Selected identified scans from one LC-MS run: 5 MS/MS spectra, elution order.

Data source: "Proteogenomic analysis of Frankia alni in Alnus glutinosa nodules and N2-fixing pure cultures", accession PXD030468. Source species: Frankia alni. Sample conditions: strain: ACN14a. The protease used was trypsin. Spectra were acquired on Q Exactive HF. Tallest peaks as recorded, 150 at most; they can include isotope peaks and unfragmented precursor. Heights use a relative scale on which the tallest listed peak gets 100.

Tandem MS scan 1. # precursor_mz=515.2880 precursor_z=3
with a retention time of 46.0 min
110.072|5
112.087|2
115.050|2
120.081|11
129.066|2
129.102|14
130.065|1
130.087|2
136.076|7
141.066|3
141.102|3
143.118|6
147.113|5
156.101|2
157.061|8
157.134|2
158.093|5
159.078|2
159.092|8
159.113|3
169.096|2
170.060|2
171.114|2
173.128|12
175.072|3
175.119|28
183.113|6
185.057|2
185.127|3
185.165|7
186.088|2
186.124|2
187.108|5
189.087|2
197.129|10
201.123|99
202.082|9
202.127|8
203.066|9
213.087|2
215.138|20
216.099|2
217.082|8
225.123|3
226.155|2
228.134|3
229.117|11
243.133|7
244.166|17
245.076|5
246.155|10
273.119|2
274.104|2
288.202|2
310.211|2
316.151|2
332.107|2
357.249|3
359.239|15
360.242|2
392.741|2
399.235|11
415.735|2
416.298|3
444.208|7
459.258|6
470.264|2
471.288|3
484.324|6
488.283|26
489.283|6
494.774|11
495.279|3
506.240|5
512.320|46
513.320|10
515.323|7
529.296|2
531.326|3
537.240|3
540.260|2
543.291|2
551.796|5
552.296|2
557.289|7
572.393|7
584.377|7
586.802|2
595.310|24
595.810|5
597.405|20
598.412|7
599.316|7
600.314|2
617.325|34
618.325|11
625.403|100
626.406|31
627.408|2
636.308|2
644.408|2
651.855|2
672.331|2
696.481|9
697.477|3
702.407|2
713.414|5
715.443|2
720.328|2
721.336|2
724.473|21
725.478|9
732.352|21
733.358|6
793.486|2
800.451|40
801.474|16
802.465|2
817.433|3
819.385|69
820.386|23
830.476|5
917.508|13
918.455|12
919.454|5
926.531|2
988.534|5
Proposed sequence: RLELLVSDEELAR with an M+1 precursor
Estimated confidence: 99%
Share of listed intensity explained: 55%
Observed mass: 1542.842 Da (M+1 peak)
Peak identities: y1 +R = 175.119, y2 +A = 246.155, y3 +L = 359.239, y4 +E = 488.283, y5 +E = 617.325, y6 +D = 732.352, y7 +S = 819.385, y8 +V = 918.455, b3 +RLE = 399.235, b4 +L = 512.320, b5 +L = 625.403, b6 +V = 724.473, b8 +SD = 926.531, y1-NH3 = 158.093, y5-H2O = 599.316, b7-H2O = 793.486, a4 = 484.324, a5 = 597.405, a6 = 696.481, LA-CO internal = 157.134, VS-CO internal = 159.113, VS-H2O internal = 169.096, SD-CO internal = 175.072, SD-H2O internal = 185.057, LA internal = 185.127, VS internal = 187.108, SD internal = 203.066, LE-CO internal = 215.138, DE-CO internal = 217.082, LE-H2O internal = 225.123, LE internal = 243.133, DE internal = 245.076, SDE internal = 332.107, immonium R-NH3 = 112.087, y3 iso1 = 360.242, y4 iso1 = 489.283, b4 iso1 = 513.320, a5 iso1 = 598.412, y5 iso1 = 618.325, b5 iso1 = 626.406, b5 iso2 = 627.408, b6 iso1 = 725.478, y6 iso1 = 733.358, y7 iso1 = 820.386, y8 iso1 = 919.454

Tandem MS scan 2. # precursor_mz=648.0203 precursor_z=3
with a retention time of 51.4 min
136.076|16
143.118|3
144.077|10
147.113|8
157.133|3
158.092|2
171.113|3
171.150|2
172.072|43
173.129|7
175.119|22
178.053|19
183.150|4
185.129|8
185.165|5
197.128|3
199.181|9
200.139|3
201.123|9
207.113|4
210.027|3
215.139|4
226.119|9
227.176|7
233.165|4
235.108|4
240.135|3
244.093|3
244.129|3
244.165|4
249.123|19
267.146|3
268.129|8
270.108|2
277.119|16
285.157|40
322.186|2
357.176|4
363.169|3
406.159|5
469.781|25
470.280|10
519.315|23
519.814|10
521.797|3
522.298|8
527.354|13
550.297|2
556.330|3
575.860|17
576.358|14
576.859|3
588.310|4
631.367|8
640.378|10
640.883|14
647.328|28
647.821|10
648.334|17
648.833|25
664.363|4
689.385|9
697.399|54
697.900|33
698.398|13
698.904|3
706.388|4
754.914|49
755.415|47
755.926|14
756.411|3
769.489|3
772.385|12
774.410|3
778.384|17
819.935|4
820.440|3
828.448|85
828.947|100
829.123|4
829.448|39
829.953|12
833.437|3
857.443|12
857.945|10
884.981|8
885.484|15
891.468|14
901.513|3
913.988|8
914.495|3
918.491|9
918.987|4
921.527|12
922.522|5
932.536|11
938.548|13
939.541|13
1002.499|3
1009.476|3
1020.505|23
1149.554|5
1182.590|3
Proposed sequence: NGLFDNEIVPVSVPQRR with an M+2 precursor
Estimated confidence: 99%
Share of listed intensity explained: 62%
Observed mass: 1941.039 Da (M+2 peak)
Peak identities: y1 +R = 175.119, y4 +PQR = 556.330, y8 = 938.548, y8++ = 469.781, y9++ +V = 519.315, y10++ +I = 575.860, y11++ +E = 640.378, y12++ +N = 697.399, y13++ +D = 754.914, y14++ +F = 828.448, y15++ +L = 884.981, b2 +NG = 172.072, b3 +L = 285.157, b9 = 1002.499, y1-NH3 = 158.092, y8-NH3 = 921.527, y11-H2O++ = 631.367, y14-NH3++ = 819.935, b3-H2O = 267.146, b3-NH3 = 268.129, a2 = 144.077, GL-CO internal = 143.118, GL internal = 171.113, VP internal = 197.128, PQ internal = 226.119, NE internal = 244.093, NEI internal = 357.176, y8++ iso1 = 470.280, y9++ iso1 = 519.814, y10++ iso1 = 576.358, y10++ iso2 = 576.859, y11++ iso1 = 640.883, y12++ iso1 = 697.900, y12++ iso2 = 698.398, y12++ iso3 = 698.904, y13++ iso1 = 755.415, y14-NH3++ iso1 = 820.440, y14++ iso1 = 828.947, y14++ iso2 = 829.448, y14++ iso3 = 829.953, y15++ iso1 = 885.484, y8-NH3 iso1 = 922.522

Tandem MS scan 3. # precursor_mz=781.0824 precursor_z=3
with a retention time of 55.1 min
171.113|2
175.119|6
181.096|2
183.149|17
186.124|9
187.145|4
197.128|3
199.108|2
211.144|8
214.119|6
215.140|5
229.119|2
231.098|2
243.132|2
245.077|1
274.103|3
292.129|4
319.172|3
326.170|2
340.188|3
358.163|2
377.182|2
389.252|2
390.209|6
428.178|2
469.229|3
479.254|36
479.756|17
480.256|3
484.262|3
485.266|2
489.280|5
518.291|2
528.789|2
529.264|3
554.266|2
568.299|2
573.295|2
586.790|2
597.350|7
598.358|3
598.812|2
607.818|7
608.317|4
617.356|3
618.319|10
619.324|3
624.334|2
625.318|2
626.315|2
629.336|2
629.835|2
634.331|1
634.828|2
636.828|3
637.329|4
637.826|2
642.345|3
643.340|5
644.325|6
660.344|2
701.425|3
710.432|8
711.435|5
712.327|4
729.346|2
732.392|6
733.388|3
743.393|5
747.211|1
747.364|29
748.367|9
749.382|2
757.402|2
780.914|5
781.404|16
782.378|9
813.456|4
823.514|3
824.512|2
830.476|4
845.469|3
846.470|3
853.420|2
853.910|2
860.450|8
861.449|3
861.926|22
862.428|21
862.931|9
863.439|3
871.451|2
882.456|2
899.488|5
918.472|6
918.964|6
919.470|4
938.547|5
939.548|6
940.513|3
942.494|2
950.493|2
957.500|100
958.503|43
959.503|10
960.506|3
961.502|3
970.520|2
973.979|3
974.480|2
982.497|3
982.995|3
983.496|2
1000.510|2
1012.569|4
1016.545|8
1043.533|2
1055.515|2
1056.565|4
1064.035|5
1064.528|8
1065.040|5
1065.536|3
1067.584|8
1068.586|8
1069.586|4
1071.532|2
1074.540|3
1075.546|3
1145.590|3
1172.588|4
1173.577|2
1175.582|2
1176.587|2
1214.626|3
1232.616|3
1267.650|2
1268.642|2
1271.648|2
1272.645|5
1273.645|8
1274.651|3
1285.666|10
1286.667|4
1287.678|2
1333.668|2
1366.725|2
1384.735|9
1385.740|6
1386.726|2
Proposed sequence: RGGNVLLLDEPTNDLDVETLR with an M+2 precursor
Estimated confidence: 99%
Share of listed intensity explained: 24%
Observed mass: 2340.225 Da (M+2 peak)
Peak identities: y1 +R = 175.119, y3 +TL = 389.252, y4 +E = 518.291, y5 +V = 617.356, y6 +D = 732.392, y7 +L = 845.469, y9 +ND = 1074.540, y10 +T = 1175.582, y11 +P = 1272.645, y11++ = 636.828, b5 = 484.262, b6 +L = 597.350, b7 +L = 710.432, b8 +L = 823.514, b9 +D = 938.547, b10 +E = 1067.584, b16++ = 861.926, y3-H2O++ = 186.124, y8-H2O = 942.494, y9-NH3++ = 529.264, b12-H2O++ = 624.334, b16-NH3++ = 853.420, b5 iso1 = 485.266, b6 iso1 = 598.358, y11++ iso1 = 637.329, y11++ iso2 = 637.826, b7 iso1 = 711.435, b8 iso1 = 824.512, y7 iso1 = 846.470, b16++ iso1 = 862.428, b16++ iso2 = 862.931, b16++ iso3 = 863.439, b9 iso1 = 939.548, b10 iso1 = 1068.586, b10 iso2 = 1069.586, y9 iso1 = 1075.546, y10 iso1 = 1176.587, y11 iso1 = 1273.645, y11 iso2 = 1274.651

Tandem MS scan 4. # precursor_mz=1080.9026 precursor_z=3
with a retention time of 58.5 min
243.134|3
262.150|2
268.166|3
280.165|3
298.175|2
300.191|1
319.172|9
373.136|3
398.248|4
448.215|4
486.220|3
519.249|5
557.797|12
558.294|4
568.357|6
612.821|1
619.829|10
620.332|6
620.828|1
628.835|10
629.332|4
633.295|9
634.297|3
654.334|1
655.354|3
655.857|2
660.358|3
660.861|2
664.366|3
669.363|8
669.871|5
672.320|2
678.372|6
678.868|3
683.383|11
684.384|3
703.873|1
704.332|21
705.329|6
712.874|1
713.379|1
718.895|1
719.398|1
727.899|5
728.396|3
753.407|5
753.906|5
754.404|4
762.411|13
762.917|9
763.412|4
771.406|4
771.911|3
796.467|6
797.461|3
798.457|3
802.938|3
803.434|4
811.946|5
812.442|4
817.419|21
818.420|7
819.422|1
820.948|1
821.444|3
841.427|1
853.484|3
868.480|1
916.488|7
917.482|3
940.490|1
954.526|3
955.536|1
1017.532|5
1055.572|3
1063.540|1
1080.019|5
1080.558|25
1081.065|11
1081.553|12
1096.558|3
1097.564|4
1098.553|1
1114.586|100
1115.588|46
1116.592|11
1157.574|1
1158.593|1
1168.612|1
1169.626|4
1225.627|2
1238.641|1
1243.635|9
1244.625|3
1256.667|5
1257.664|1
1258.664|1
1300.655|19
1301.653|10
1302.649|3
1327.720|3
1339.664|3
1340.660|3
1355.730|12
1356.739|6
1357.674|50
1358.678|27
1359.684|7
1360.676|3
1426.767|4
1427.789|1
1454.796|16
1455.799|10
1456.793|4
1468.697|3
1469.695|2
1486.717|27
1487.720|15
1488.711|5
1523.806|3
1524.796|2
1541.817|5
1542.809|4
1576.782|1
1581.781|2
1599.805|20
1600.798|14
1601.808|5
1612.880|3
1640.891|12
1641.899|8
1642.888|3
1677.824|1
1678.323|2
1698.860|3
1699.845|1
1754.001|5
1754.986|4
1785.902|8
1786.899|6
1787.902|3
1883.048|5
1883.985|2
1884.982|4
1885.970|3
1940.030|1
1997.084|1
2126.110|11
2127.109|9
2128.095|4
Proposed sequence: ARAVGIDLGTTNSVVSVLEGGEPTVIANAEGSR with an M+1 precursor
Estimated confidence: 99%
Share of listed intensity explained: 85%
Observed mass: 3239.686 Da (M+1 peak)
Peak identities: y2 +SR = 262.150, y3 +G = 319.172, y4 +E = 448.215, y5 +A = 519.249, y6 +N = 633.295, y7 +A = 704.332, y8 +I = 817.419, y9 +V = 916.488, y10 +T = 1017.532, y11 +P = 1114.586, y11++ = 557.797, y12 +E = 1243.635, y13 +G = 1300.655, y14 +G = 1357.674, y15 +E = 1486.717, y16 +L = 1599.805, y17 +V = 1698.860, y18 +S = 1785.902, y19 +V = 1884.982, b4 = 398.248, b6 +GI = 568.357, b7 +D = 683.383, b8 +L = 796.467, b9 +G = 853.484, b10 +T = 954.526, b11 +T = 1055.572, b12 +N = 1169.626, b13 +S = 1256.667, b13++ = 628.835, b14 +V = 1355.730, b14++ = 678.372, b15 +V = 1454.796, b15++ = 727.899, b16 +S = 1541.817, b16++ = 771.406, b17 +V = 1640.891, b17++ = 820.948, b18 +L = 1754.001, b19 +E = 1883.048, b20 +G = 1940.030, b21 +G = 1997.084, b22 +E = 2126.110, b22++ = 1063.540, y11-H2O = 1096.558, y11-NH3 = 1097.564, y12-H2O = 1225.627, y14-H2O = 1339.664, y15-H2O = 1468.697, y16-H2O = 1581.781, y17-NH3++ = 841.427, b13-H2O = 1238.641, b13-H2O++ = 619.829, b14-H2O++ = 669.363, b15-H2O++ = 718.895, b15-NH3++ = 719.398, b16-H2O = 1523.806, b16-H2O++ = 762.411, b17-H2O++ = 811.946, b18-H2O++ = 868.480, LE internal = 243.134, PTV-H2O internal = 280.165, PTV internal = 298.175, SVL internal = 300.191, EGGE internal = 373.136, y11++ iso1 = 558.294, b13-H2O++ iso1 = 620.332, b13-H2O++ iso2 = 620.828, b13++ iso1 = 629.332, y6 iso1 = 634.297, b14-H2O++ iso1 = 669.871, b14++ iso1 = 678.868, b7 iso1 = 684.384, y7 iso1 = 705.329, b15++ iso1 = 728.396, b16-H2O++ iso1 = 762.917, b16-H2O++ iso2 = 763.412, b16++ iso1 = 771.911, b17-H2O++ iso1 = 812.442, y8 iso1 = 818.420, y8 iso2 = 819.422, b17++ iso1 = 821.444, b10 iso1 = 955.536, y11 iso1 = 1115.588, y11 iso2 = 1116.592, b13 iso1 = 1257.664, b13 iso2 = 1258.664, y13 iso1 = 1301.653, y13 iso2 = 1302.649, y14-H2O iso1 = 1340.660, b14 iso1 = 1356.739, y14 iso1 = 1358.678, y14 iso2 = 1359.684, y14 iso3 = 1360.676, b15 iso1 = 1455.799, b15 iso2 = 1456.793, y15-H2O iso1 = 1469.695, y15 iso1 = 1487.720, y15 iso2 = 1488.711, b16 iso1 = 1542.809, y16 iso1 = 1600.798, y16 iso2 = 1601.808, b17 iso1 = 1641.899, y18 iso1 = 1786.899, y18 iso2 = 1787.902, y19 iso1 = 1885.970, b22 iso1 = 2127.109, b22 iso2 = 2128.095

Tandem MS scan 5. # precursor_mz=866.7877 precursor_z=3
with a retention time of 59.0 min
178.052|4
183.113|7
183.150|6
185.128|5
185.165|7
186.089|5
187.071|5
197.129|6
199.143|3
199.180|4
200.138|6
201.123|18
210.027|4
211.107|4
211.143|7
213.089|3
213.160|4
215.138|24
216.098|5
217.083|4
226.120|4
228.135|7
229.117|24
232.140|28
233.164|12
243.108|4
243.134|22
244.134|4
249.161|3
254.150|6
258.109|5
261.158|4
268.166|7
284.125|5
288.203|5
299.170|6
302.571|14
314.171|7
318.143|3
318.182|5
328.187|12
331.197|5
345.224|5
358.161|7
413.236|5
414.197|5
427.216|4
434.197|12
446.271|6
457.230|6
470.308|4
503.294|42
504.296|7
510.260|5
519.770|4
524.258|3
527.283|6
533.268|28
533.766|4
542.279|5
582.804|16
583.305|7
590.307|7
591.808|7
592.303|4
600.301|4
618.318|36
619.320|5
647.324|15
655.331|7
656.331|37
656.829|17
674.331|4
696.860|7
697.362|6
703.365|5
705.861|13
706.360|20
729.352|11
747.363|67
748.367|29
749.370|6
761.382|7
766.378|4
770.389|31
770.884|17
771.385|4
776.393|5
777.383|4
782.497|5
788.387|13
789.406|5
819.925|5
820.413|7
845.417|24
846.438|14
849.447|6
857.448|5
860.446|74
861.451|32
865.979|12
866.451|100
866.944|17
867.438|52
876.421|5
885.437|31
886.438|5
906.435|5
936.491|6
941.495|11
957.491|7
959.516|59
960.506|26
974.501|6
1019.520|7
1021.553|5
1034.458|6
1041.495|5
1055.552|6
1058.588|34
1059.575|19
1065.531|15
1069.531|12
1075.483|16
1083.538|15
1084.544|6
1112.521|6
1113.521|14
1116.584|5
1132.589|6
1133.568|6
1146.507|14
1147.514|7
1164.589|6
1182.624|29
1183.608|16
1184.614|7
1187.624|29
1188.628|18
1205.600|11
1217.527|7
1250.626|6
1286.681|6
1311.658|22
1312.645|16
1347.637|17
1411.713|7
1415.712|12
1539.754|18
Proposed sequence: EILDSRGNPTVEVEVVLEDGTLGR with an M+1 precursor
Estimated confidence: 98%
Share of listed intensity explained: 64%
Observed mass: 2597.341 Da (M+1 peak)
Peak identities: y2 +GR = 232.140, y3 +L = 345.224, y4 +T = 446.271, y5 +G = 503.294, y6 +D = 618.318, y7 +E = 747.363, y8 +L = 860.446, y9 +V = 959.516, y10 +V = 1058.588, y11 +E = 1187.624, y12 +V = 1286.681, y13 +E = 1415.712, b2 +EI = 243.134, b8 = 885.437, b10 +PT = 1083.538, b10++ = 542.279, b11 +V = 1182.624, b11++ = 591.808, b12 +E = 1311.658, b12++ = 656.331, b13++ +V = 705.861, b14 +E = 1539.754, b14++ = 770.389, b15++ +V = 819.925, b22++ = 1183.608, y6-H2O = 600.301, y7-H2O = 729.352, y9-H2O = 941.495, y20-NH3++ = 1055.552, b10-H2O = 1065.531, b10-H2O++ = 533.268, b11-H2O = 1164.589, b11-H2O++ = 582.804, b12-H2O++ = 647.324, b13-H2O++ = 696.860, b14-H2O++ = 761.382, a2 = 215.138, a8 = 857.448, precursor+++ = 866.451, TV-H2O internal = 183.113, VL-CO internal = 185.165, VV internal = 199.143, TV internal = 201.123, VL internal = 213.160, LD internal = 229.117, VEV internal = 328.187, EVE internal = 358.161, PTVE internal = 427.216, VEVE internal = 457.230, PTVEVE internal = 655.331, y5 iso1 = 504.296, b10-H2O++ iso1 = 533.766, b11-H2O++ iso1 = 583.305, y6 iso1 = 619.320, b12++ iso1 = 656.829, b13-H2O++ iso1 = 697.362, b13++ iso1 = 706.360, y7 iso1 = 748.367, y7 iso2 = 749.370, b14++ iso1 = 770.884, b14++ iso2 = 771.385, y8 iso1 = 861.451, b8 iso1 = 886.438, b10 iso1 = 1084.544, y11 iso1 = 1188.628